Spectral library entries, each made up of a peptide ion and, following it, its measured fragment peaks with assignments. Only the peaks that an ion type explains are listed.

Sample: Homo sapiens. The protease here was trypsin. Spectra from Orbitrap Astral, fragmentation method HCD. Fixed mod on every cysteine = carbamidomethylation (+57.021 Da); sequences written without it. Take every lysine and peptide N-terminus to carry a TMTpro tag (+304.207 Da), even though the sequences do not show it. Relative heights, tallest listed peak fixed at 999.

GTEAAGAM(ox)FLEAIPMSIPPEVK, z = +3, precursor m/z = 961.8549
120.080 (309) = immonium F / 388.746 (186) = y4 2+ / 423.223 (163) = internal-PPEV / 435.288 (87) = a2 / 437.269 (350) = y5 2+ / 451.319 (454) = y1 / 550.385 (235) = y2 / 592.331 (360) = b3 / 661.429 (119) = y3-H2O / 663.371 (203) = b4
679.429 (121) = y3 / 734.403 (326) = b5 / 776.485 (554) = y4 / 791.420 (332) = b6 / 862.454 (514) = b7 / 873.533 (999) = y5 / 1009.489 (206) = b8 / 1301.754 (230) = y9 / 1405.730 (179) = b12-CH4SO / 1518.805 (214) = b13-CH4SO
How sure: 0.99

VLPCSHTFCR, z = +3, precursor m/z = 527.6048
110.071 (600) = immonium H / 175.119 (196) = y1 / 305.214 (221) = cleaved tag / 360.665 (88) = y5 2+ / 395.175 (193) = y6-H2O 2+ / 404.180 (125) = y6 2+ / 404.281 (416) = b1 / 475.188 (147) = y7-H2O 2+ / 482.215 (133) = y3 / 484.195 (127) = y7 2+
517.366 (763) = b2 / 532.722 (405) = y8 2+ / 565.247 (99) = y4-H2O / 583.265 (468) = y4 / 720.324 (122) = y5 / 774.447 (172) = b4 / 789.344 (253) = y6-H2O / 807.352 (475) = y6 / 967.378 (176) = y7 / 1047.412 (278) = y8-NH3
1064.438 (999) = y8 / 1159.512 (92) = y9-H2O / 1177.527 (199) = y9
How sure: 0.99

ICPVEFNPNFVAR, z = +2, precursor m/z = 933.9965
120.081 (58) = immonium F / 157.108 (63) = y1-H2O / 175.119 (579) = y1 / 212.102 (138) = internal-NP / 229.129 (85) = y2-NH3 / 246.156 (98) = y2 / 305.214 (486) = cleaved tag / 326.170 (77) = internal-PVE / 345.224 (90) = y3 / 357.158 (49) = internal-CPV
359.171 (168) = internal-FNP / 390.303 (527) = a1 / 391.160 (57) = internal-EFN / 418.297 (840) = b1 / 458.239 (64) = internal-PNFV / 473.237 (97) = internal-PVEF / 486.202 (95) = internal-CPVE / 492.296 (62) = y4 / 550.333 (120) = a2 / 578.325 (357) = b2
587.279 (112) = internal-PVEFN / 686.367 (132) = y6-NH3 / 703.385 (354) = y6 / 746.450 (58) = a4 / 774.450 (67) = b4 / 800.404 (151) = y7-NH3 / 817.432 (107) = y7 / 903.493 (225) = b5 / 964.498 (536) = y8 / 1050.556 (52) = b6
1093.540 (178) = y9 / 1136.611 (67) = a7 / 1164.604 (175) = b7 / 1192.611 (82) = y10 / 1271.656 (50) = y11-H2O / 1272.627 (61) = y11-NH3 / 1289.665 (999) = y11 / 1449.691 (789) = y12 / 1522.764 (72) = b10
How sure: 0.99